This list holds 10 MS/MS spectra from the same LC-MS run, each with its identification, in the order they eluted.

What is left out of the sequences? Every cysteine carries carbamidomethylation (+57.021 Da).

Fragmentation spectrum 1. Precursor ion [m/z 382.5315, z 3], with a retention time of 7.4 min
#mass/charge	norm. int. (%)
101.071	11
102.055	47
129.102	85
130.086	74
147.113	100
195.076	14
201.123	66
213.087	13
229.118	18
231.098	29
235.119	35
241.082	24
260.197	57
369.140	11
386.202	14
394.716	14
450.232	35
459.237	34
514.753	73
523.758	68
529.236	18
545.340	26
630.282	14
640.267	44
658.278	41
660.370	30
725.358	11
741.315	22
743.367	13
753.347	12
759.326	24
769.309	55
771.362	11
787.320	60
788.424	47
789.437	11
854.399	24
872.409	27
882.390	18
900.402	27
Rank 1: VEEQDREIK
Assignment confidence: 99%
Chemical formula: C47H80N14O19; Error: +0.2 ppm; Organism: Homo sapiens; Residues the ladder does not order: R6-E7
Fragment annotation:
| m/z | ion |
|---|---|
| 101.071 | immonium Q |
| 102.055 | immonium E |
| 129.102 | y1-H2O |
| 130.086 | y1-NH3 |
| 147.113 | y1 |
| 201.123 | a2 |
| 229.118 | b2 |
| 260.197 | y2 |
| 386.202 | y6-NH3 2+ |
| 394.716 | y6 2+ |
| 450.232 | y7-H2O 2+ |
| 459.237 | y7 2+ |
| 514.753 | y8-H2O 2+ |
| 523.758 | y8 2+ |
| 529.236 | int. EQDR |
| 545.340 | y4 |
| 660.370 | y5 |
| 788.424 | y6 |

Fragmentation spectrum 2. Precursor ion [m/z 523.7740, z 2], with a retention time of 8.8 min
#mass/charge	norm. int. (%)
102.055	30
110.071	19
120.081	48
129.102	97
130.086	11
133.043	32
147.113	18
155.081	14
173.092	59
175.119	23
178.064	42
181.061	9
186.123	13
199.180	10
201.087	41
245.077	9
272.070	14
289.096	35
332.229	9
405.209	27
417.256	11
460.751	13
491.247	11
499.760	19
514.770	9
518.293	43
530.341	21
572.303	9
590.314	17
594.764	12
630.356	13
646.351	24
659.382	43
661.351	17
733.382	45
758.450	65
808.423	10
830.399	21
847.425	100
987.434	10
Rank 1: CQVELNRK
Assignment confidence: 99%
Chemical formula: C42H75N15O14S; Error: -0.4 ppm; Organism: Homo sapiens; Residues the ladder does not order: C1-Q2, N6-R7
Fragment annotation:
| m/z | ion |
|---|---|
| 102.055 | immonium E |
| 129.102 | y1-H2O |
| 130.086 | y1-NH3 |
| 133.043 | a1 |
| 147.113 | y1 |
| 272.070 | b2-NH3 |
| 289.096 | b2 |
| 417.256 | y3 |
| 514.770 | parent-H2O 2+ |
| 530.341 | y4 |
| 659.382 | y5 |
| 758.450 | y6 |
Probably mixed in: AENSQLTER, charge 2, m/z 524.26; its peaks: y1 175.119, b2 201.087, y3 405.209, y4 518.293, y5 646.351, y6 733.382, y7 847.425

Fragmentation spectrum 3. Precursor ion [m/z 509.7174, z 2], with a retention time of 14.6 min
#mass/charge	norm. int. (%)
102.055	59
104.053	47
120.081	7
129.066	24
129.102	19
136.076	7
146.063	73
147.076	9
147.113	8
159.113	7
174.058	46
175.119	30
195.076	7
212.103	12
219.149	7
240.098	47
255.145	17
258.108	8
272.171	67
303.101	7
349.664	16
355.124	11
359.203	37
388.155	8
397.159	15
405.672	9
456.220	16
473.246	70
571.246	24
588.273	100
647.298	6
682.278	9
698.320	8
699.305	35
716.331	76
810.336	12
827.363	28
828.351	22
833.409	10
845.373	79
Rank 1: (ac)-MEQDNSPR
Assignment confidence: 99%
Chemical formula: C39H63N13O17S; Error: +1.7 ppm; Organism: Homo sapiens; Residues the ladder does not order: none
Fragment annotation:
| m/z | ion |
|---|---|
| 102.055 | immonium E |
| 104.053 | immonium M |
| 146.063 | a1 |
| 174.058 | b1 |
| 175.119 | y1 |
| 240.098 | int. EQ-H2O |
| 255.145 | y2-NH3 |
| 258.108 | int. EQ |
| 272.171 | y2 |
| 303.101 | b2 |
| 349.664 | y6-H2O 2+ |
| 359.203 | y3 |
| 456.220 | y4-NH3 |
| 473.246 | y4 |
| 571.246 | y5-NH3 |
| 588.273 | y5 |
| 698.320 | y6-H2O |
| 699.305 | y6-NH3 |
| 716.331 | y6 |
| 827.363 | y7-H2O |
| 828.351 | y7-NH3 |
| 845.373 | y7 |

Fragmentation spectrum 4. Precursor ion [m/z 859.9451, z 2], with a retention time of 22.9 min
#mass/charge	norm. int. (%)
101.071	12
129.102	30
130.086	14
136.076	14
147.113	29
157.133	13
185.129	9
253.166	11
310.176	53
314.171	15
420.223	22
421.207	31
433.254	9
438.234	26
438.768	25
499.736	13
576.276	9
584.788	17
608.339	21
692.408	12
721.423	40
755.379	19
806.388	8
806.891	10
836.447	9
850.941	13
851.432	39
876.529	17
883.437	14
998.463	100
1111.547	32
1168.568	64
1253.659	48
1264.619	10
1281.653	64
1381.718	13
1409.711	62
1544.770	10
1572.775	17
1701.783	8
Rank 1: LRNAGNEQDLGIQYK
Assignment confidence: 99%
Chemical formula: C73H119N23O25; Error: +0.5 ppm; Organism: Homo sapiens; Residues the ladder does not order: L1-A4, G5-E7
Fragment annotation:
| m/z | ion |
|---|---|
| 101.071 | immonium Q |
| 129.102 | y1-H2O |
| 130.086 | y1-NH3 |
| 136.076 | immonium Y |
| 147.113 | y1 |
| 253.166 | b2-NH3 |
| 310.176 | y2 |
| 420.223 | y3-H2O |
| 421.207 | y3-NH3 |
| 438.234 | y3 |
| 499.736 | b9 2+ |
| 576.276 | b11-NH3 2+ |
| 584.788 | b11 2+ |
| 608.339 | y5 |
| 721.423 | y6 |
| 755.379 | b7 |
| 836.447 | y7 |
| 850.941 | parent-H2O 2+ |
| 851.432 | parent-NH3 2+ |
| 883.437 | b8 |
| 998.463 | b9 |
| 1111.547 | b10 |
| 1168.568 | b11 |
| 1253.659 | a12 |
| 1264.619 | y11 |
| 1281.653 | b12 |
| 1381.718 | a13 |
| 1409.711 | b13 |
| 1544.770 | a14 |
| 1572.775 | b14 |

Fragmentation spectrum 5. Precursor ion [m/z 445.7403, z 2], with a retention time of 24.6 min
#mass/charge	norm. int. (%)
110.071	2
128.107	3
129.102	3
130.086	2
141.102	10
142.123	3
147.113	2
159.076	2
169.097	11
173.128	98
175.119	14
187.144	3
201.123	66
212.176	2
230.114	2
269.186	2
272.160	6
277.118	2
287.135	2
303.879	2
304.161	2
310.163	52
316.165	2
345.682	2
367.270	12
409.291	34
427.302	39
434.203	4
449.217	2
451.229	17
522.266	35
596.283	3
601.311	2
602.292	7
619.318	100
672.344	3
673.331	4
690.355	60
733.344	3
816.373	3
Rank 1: SLAPAFER
Assignment confidence: 99%
Chemical formula: C40H63N11O12; Error: +0.3 ppm; Organism: Homo sapiens; Residues the ladder does not order: S1-L2
Fragment annotation:
| m/z | ion |
|---|---|
| 141.102 | int. AP-CO |
| 169.097 | int. AP |
| 173.128 | a2 |
| 175.119 | y1 |
| 201.123 | b2 |
| 272.160 | b3 |
| 277.118 | int. FE |
| 287.135 | y2-NH3 |
| 304.161 | y2 |
| 310.163 | y5 2+ |
| 316.165 | int. PAF |
| 345.682 | y6 2+ |
| 434.203 | y3-NH3 |
| 451.229 | y3 |
| 522.266 | y4 |
| 601.311 | y5-H2O |
| 602.292 | y5-NH3 |
| 619.318 | y5 |
| 672.344 | y6-H2O |
| 673.331 | y6-NH3 |
| 690.355 | y6 |

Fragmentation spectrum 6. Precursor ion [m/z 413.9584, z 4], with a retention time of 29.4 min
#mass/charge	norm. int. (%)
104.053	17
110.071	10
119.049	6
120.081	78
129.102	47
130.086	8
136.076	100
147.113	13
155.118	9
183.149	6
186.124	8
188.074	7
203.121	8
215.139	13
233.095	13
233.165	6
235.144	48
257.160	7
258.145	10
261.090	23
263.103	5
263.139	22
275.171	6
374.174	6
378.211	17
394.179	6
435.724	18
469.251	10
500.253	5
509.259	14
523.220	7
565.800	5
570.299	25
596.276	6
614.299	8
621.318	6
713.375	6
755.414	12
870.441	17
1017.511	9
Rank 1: YVMELFDGKTGHQK
Assignment confidence: 99%
Chemical formula: C74H113N19O22S; Error: +1.0 ppm; Organism: Homo sapiens; Residues the ladder does not order: Y1-V2, G8-K9, G11-H12
Fragment annotation:
| m/z | ion |
|---|---|
| 104.053 | immonium M |
| 110.071 | immonium H |
| 120.081 | immonium F |
| 129.102 | y1-H2O |
| 130.086 | y1-NH3 |
| 136.076 | immonium Y |
| 147.113 | y1 |
| 186.124 | int. GK |
| 233.095 | int. ME-CO |
| 235.144 | a2 |
| 257.160 | y2-H2O |
| 258.145 | y2-NH3 |
| 261.090 | int. ME |
| 263.103 | int. FD |
| 263.139 | b2 |
| 275.171 | y2 |
| 374.174 | int. MEL |
| 378.211 | y7 2+ |
| 394.179 | b3 |
| 435.724 | y8 2+ |
| 469.251 | y4 |
| 500.253 | y9-H2O 2+ |
| 509.259 | y9 2+ |
| 523.220 | b4 |
| 565.800 | y10 2+ |
| 570.299 | y5 |
| 621.318 | y11-H2O 2+ |
| 755.414 | y7 |
| 870.441 | y8 |
| 1017.511 | y9 |

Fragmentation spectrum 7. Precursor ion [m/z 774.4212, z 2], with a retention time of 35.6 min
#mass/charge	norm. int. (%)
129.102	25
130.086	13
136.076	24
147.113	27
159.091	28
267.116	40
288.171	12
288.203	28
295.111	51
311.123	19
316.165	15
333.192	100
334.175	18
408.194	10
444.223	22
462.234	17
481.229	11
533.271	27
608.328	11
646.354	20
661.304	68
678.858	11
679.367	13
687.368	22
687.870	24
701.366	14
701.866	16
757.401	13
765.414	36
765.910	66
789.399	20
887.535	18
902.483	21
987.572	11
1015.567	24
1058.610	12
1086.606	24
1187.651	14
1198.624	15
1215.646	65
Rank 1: QRNFDKILAEWK
Assignment confidence: 99%
Chemical formula: C71H110N20O19; Error: +1.4 ppm; Residues the ladder does not order: Q1-D5
Fragment annotation:
| m/z | ion |
|---|---|
| 129.102 | y1-H2O |
| 130.086 | y1-NH3 |
| 147.113 | y1 |
| 159.091 | immonium W |
| 316.165 | y2-NH3 |
| 333.192 | y2 |
| 444.223 | y3-H2O |
| 462.234 | y3 |
| 533.271 | y4 |
| 608.328 | b10 2+ |
| 646.354 | y5 |
| 661.304 | b5 |
| 701.366 | b11 2+ |
| 701.866 | b11 2+ isotope |
| 765.414 | parent-H2O 2+ |
| 765.910 | parent-NH3 2+ |
| 789.399 | b6 |
| 887.535 | y7 |
| 902.483 | b7 |
| 987.572 | a8 |
| 1015.567 | b8 |
| 1058.610 | a9 |
| 1086.606 | b9 |
| 1187.651 | a10 |
| 1198.624 | b10-NH3 |
| 1215.646 | b10 |

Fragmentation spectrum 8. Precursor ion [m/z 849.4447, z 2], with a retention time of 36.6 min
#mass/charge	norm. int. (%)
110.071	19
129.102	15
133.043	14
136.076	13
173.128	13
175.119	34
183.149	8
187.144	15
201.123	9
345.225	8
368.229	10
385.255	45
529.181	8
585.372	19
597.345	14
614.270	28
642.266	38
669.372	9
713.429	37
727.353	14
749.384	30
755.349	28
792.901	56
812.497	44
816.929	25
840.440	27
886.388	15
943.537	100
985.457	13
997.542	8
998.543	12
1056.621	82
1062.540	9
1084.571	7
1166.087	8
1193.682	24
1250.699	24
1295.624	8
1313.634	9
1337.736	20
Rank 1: ISCSGHLMVQSLPIR
Assignment confidence: 99%
Chemical formula: C72H124N22O21S2; Error: -0.3 ppm; Organism: Homo sapiens; Residues the ladder does not order: S11-L12, P13-I14
Fragment annotation:
| m/z | ion |
|---|---|
| 110.071 | immonium H |
| 133.043 | immonium C(cam) |
| 173.128 | a2 |
| 175.119 | y1 |
| 201.123 | b2 |
| 368.229 | y3-NH3 |
| 385.255 | y3 |
| 585.372 | y5 |
| 597.345 | y10 2+ |
| 614.270 | a6 |
| 642.266 | b6 |
| 669.372 | y12 2+ |
| 713.429 | y6 |
| 727.353 | a7 |
| 749.384 | y13 2+ |
| 755.349 | b7 |
| 792.901 | y14 2+ |
| 812.497 | y7 |
| 840.440 | parent-H2O 2+ |
| 886.388 | b8 |
| 943.537 | y8 |
| 985.457 | b9 |
| 1056.621 | y9 |
| 1193.682 | y10 |
| 1250.699 | y11 |
| 1295.624 | b12-H2O |
| 1313.634 | b12 |
| 1337.736 | y12 |

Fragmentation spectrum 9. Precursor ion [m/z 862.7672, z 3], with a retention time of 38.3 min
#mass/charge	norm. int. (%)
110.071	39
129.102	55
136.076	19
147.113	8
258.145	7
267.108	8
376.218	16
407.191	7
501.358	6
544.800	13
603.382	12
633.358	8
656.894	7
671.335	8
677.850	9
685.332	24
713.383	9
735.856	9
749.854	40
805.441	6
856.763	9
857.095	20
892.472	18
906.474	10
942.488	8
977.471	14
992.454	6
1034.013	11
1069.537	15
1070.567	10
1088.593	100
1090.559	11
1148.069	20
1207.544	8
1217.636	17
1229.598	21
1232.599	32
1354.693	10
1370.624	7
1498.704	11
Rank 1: KYDLLCLYYHEPVSSDKVTQK
Assignment confidence: 99%
Chemical formula: C117H180N28O36S; Error: -1.5 ppm; Organism: Homo sapiens; Residues the ladder does not order: C6-L7, P12-V13, S15-D16, K17-V18, T19-Q20
Fragment annotation:
| m/z | ion |
|---|---|
| 110.071 | immonium H |
| 129.102 | y1-H2O |
| 136.076 | immonium Y |
| 147.113 | y1 |
| 258.145 | y2-NH3 |
| 267.108 | int. HE |
| 376.218 | y3 |
| 407.191 | b3 |
| 544.800 | y10 2+ |
| 603.382 | y5 |
| 633.358 | b5 |
| 677.850 | y12 2+ |
| 685.332 | b10 2+ |
| 749.854 | b11 2+ |
| 805.441 | y7 |
| 856.763 | parent-H2O 3+ |
| 857.095 | parent-NH3 3+ |
| 892.472 | y8 |
| 906.474 | b7 |
| 977.471 | y16 2+ |
| 992.454 | b16 2+ |
| 1034.013 | y17 2+ |
| 1069.537 | b8 |
| 1088.593 | y10 |
| 1090.559 | y18 2+ |
| 1148.069 | y19 2+ |
| 1217.636 | y11 |
| 1229.598 | y20 2+ |
| 1232.599 | b9 |
| 1354.693 | y12 |
| 1498.704 | b11 |

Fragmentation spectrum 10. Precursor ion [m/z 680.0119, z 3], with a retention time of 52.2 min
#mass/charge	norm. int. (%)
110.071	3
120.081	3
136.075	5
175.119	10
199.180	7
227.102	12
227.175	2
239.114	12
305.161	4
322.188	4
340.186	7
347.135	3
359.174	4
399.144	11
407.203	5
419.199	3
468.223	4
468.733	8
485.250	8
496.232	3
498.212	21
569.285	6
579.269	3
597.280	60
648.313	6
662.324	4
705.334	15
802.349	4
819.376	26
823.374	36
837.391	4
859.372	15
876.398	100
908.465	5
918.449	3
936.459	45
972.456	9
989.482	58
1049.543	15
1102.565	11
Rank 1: THCVVPELIIGNGYYFR
Assignment confidence: 99%
Chemical formula: C94H140N24O25S; Error: -0.2 ppm; Organism: Homo sapiens; Residues the ladder does not order: T1-H2, P6-E7
Fragment annotation:
| m/z | ion |
|---|---|
| 110.071 | immonium H |
| 120.081 | immonium F |
| 136.075 | immonium Y |
| 175.119 | y1 |
| 199.180 | int. LI-CO |
| 227.102 | int. PE |
| 227.175 | int. LI |
| 239.114 | b2 |
| 305.161 | y2-NH3 |
| 322.188 | y2 |
| 340.186 | int. PEL |
| 359.174 | int. CVV |
| 399.144 | b3 |
| 468.223 | y3-NH3 |
| 468.733 | b8 2+ |
| 485.250 | y3 |
| 496.232 | int. HCVV |
| 498.212 | b4 |
| 569.285 | a5 |
| 579.269 | b5-H2O |
| 597.280 | b5 |
| 648.313 | y4 |
| 705.334 | y5 |
| 802.349 | y6-NH3 |
| 819.376 | y6 |
| 823.374 | b7 |
| 859.372 | y7-NH3 |
| 876.398 | y7 |
| 908.465 | a8 |
| 918.449 | b8-H2O |
| 936.459 | b8 |
| 972.456 | y8-NH3 |
| 989.482 | y8 |
| 1049.543 | b9 |
| 1102.565 | y9 |

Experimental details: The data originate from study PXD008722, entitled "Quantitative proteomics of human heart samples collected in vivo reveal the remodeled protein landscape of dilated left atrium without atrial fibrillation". Sample from Homo sapiens. Conditions of this sample: material: right atrium biopsy; clinical group: mitral valve regurgitation; fraction: 5. Proteins were digested with trypsin. Tandem mass spectra were obtained on Q Exactive by means of HCD fragmentation.